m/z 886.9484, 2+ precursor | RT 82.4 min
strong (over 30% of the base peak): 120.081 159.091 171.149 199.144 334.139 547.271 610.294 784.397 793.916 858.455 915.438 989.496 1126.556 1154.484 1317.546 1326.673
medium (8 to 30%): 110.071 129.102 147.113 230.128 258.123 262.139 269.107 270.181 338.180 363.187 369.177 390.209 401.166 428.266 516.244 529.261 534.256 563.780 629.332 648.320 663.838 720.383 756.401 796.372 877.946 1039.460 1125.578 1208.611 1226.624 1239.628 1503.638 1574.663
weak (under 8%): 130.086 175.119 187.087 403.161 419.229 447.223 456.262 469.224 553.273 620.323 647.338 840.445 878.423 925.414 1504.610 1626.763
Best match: ADFISLHMPLTPSTDK (confident, 99%)
Elemental formula: C79H125N19O25S
Calculated monoisotopic mass: 1771.8815 Da
Precursor error: +0.4 ppm
Organism: Marchantia polymorpha
Precursor neutral mass: 1771.882 Da
Order not shown by the fragments: A1-D2, P9-L10, P12-S13
Annotated peaks: [(858.455, "y8"), (547.271, "y5"), (915.438, "b8"), (1126.556, "y10"), (989.496, "y9"), (334.139, "b3"), (784.397, "b7"), (120.081, "imm F"), (793.916, "y14²⁺"), (1326.673, "y12"), (516.244, "b5-H2O"), (648.320, "y6"), (663.838, "y12²⁺"), (877.946, "parent-H2O²⁺"), (563.780, "y10²⁺"), (147.113, "y1"), (1208.611, "b11-H2O"), (1226.624, "b11"), (756.401, "a7"), (534.256, "b5"), (262.139, "y2"), (110.071, "imm H"), (1239.628, "y11"), (129.102, "y1-H2O"), (401.166, "int(PSTD)"), (363.187, "y3"), (629.332, "b6-H2O"), (720.383, "y13²⁺"), (269.107, "int(HM)"), (338.180, "int(SLH)"), (1125.578, "b10"), (529.261, "y5-H2O"), (447.223, "b4"), (840.445, "y8-H2O"), (647.338, "b6"), (130.086, "y1-NH3"), (419.229, "a4"), (469.224, "int(SLHM)"), (620.323, "y11²⁺")]
Likely co-fragmented peptide: VVAWYDNEWGYSQR [z=2] - y1 175.119, b2 199.144, b3 270.181, y3 390.209, b4 456.262, y4 553.273, y5 610.294, y6 796.372, y7 925.414, y8 1039.460, y9 1154.484, y10 1317.546, y12 1574.663

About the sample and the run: The sample under study is from Marchantia polymorpha. Experimental condition: run type: fraction series; material: thallus with rhizoids; pooled conditions: Tak-1, Tak-2, Mpfer-1, Mpmri-1; extract: strong cation exchange fractionation; fraction: SCX fraction 8. Digestion was done with trypsin. The mass spectrometer used was Q Exactive Plus, with HCD as the fragmentation method.